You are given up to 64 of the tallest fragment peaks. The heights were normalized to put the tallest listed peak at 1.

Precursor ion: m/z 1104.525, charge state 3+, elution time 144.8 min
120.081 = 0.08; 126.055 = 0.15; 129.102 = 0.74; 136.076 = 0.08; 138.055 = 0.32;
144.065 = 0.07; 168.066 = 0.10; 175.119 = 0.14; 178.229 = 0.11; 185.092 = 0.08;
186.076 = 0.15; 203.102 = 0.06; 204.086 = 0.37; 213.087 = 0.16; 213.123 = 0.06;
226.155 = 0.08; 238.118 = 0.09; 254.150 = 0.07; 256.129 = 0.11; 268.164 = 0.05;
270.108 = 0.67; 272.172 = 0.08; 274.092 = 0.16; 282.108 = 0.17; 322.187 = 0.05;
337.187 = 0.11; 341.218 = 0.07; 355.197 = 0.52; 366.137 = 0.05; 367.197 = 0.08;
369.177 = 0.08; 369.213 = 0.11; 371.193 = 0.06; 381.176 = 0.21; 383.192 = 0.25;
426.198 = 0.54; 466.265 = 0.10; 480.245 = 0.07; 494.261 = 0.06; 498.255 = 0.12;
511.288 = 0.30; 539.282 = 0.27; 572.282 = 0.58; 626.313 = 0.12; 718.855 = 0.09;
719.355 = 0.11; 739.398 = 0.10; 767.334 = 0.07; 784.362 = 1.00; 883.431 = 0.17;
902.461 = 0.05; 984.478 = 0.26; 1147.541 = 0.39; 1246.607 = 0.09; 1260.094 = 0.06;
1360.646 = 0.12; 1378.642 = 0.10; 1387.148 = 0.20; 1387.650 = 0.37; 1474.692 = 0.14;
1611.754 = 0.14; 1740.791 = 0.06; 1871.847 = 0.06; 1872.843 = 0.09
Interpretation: [+57.0215]-VPDGLPSALEQLYMEHNNVYTVPDSYFR
Probability: 75%
Runners-up: something unlisted (prob. 25%)
Neutral mass: 3310.553 Da
Fragment assignments: 120.081 = F immonium, 129.102 = a1, 136.076 = Y immonium, 175.119 = y1, 185.092 = internal PS, 213.087 = internal PD, 226.155 = a2, 238.118 = internal PSA-H2O, 254.150 = b2, 256.129 = internal PSA, 268.164 = internal GLP, 270.108 = internal PDG, 322.187 = y2, 355.197 = internal GLPS, 369.177 = b3, 369.213 = internal LPSA, 371.193 = internal LEQ, 383.192 = internal PDGL, 426.198 = b4, 480.245 = internal PDGLP, 498.255 = internal PSALE, 511.288 = a5, 539.282 = b5, 572.282 = y4, 626.313 = internal PSALEQ, 767.334 = y6-NH3, 784.362 = y6, 883.431 = y7, 984.478 = y8, 1147.541 = y9, 1246.607 = y10, 1360.646 = y11, 1378.642 = y23-NH3++, 1387.148 = y23++, 1387.650 = y23++ M+1, 1474.692 = y12, 1611.754 = y13, 1740.791 = y14, 1871.847 = y15, 1872.843 = y15 M+1

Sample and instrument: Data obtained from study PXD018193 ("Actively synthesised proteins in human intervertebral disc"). Biological source: Homo sapiens. Sample details: material: annulus fibrosus; treatment: ex vivo explant culture with heavy arginine and lysine in hypoxia (1% oxygen); time: 7 days; medium: arginine- and lysine-free alpha-MEM with 10% dialysed FBS, Arg6 and Lys4. Peptides were produced with trypsin as the protease. Tandem mass spectra were obtained on Orbitrap Fusion Lumos by means of HCD fragmentation.